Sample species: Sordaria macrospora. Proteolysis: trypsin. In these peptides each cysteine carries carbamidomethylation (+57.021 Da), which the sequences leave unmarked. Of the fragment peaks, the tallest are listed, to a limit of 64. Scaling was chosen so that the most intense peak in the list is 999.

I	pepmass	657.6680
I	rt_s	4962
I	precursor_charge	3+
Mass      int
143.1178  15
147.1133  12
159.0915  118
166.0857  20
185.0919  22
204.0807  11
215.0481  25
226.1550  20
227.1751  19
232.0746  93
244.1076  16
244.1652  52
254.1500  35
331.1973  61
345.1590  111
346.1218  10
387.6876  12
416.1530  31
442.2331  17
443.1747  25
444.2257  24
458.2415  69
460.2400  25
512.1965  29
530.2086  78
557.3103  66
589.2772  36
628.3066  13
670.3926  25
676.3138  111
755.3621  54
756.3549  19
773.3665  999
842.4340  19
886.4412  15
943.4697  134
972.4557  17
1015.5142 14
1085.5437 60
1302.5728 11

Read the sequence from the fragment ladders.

Precursor m/z 657.6680 at 3+ works out to 1969.982 Da neutral mass.

Starting from water plus a proton (19.018), the y series reads from the C-terminus:
y1 147.1133: +128.0955 = K
y2 244.1652: +97.0519 = P
y3 331.1973: +87.0321 = S
y4 460.2400: +129.0427 = E
y5 589.2772: +129.0372 = E
y6 676.3138: +87.0366 = S
y7 773.3665: +97.0527 = P
y9 943.4697: +170.1032 = a gap that could be A + V, or G + L/I
From the last y ion to the intact peptide (MH+): 1027.52 = a gap of unknown composition

b series read N-terminus first; origin at a proton (1.007):
b2 232.0746: +231.0673 = a gap that could be A + C(+57.02)
b3 345.1590: +113.0844 = L/I
b4 458.2415: +113.0825 = L/I
b5 557.3103: +99.0688 = V
b6 670.3926: +113.0823 = L/I
b? 1085.5437: +415.1511 = a gap of unknown composition

From b 670.3926, y 943.4697 and the neutral mass: 358.13 = a gap of unknown composition
From b 1085.5437, y 943.4697 and the neutral mass: 57.02 = G
From b 1085.5437, y 773.3665 and the neutral mass: 113.09 = L/I

The steps fix (231.0673 Da)LLVL(358.13 Da)GLPSEESPK, where a mass stands for residues that they leave open. Read L as L or I.

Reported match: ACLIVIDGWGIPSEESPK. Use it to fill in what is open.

231.0673 Da is AC(cam), whose residues add up to 231.068.
358.13 Da is DGW, whose residues add up to 358.128.
The whole peptide comes to 1969.982 Da, against 1969.982 measured.

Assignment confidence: secure
Matched peaks:
- 147.1133: y1
- 159.0915: imm. W
- 185.0919: internal PS
- 204.0807: a2
- 226.1550: y2-H2O
- 227.1751: internal LI
- 232.0746: b2
- 244.1076: internal GW
- 244.1652: y2
- 331.1973: y3
- 345.1590: b3
- 346.1218: internal SEE
- 416.1530: internal DGWG
- 442.2331: y4-H2O
- 443.1747: internal PSEE
- 458.2415: b4
- 460.2400: y4
- 530.2086: internal PSEES
- 557.3103: b5
- 589.2772: y5
- 670.3926: b6
- 676.3138: y6
- 755.3621: y7-H2O
- 773.3665: y7
- 943.4697: y9
- 1085.5437: b10